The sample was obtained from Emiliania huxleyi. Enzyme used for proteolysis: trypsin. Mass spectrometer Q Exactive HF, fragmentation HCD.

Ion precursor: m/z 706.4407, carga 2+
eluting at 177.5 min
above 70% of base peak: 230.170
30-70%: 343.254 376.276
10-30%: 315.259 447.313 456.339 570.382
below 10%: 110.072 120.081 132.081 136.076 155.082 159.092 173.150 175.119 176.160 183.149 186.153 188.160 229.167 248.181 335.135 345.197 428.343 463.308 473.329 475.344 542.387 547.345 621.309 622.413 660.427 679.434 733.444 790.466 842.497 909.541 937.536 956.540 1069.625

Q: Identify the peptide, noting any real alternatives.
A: [+229.1629]-LLNYGFVK[+229.1629] - 0.99

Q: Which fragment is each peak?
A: y1 = 376.28, y2 = 475.34, y3 = 622.41, y4 = 679.43, y5 = 842.50, y6 = 956.54, y7 = 1069.63, b1 = 343.25, b2 = 456.34, b3 = 570.38, b4 = 733.44, b5 = 790.47, b6 = 937.54, a1 = 315.26, a2 = 428.34, a3 = 542.39, a6 = 909.54, internal NYG = 335.14, F immonium = 120.08, Y immonium = 136.08, whole tag = 230.17

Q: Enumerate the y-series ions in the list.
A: y1, y2, y3, y4, y5, y6 and y7.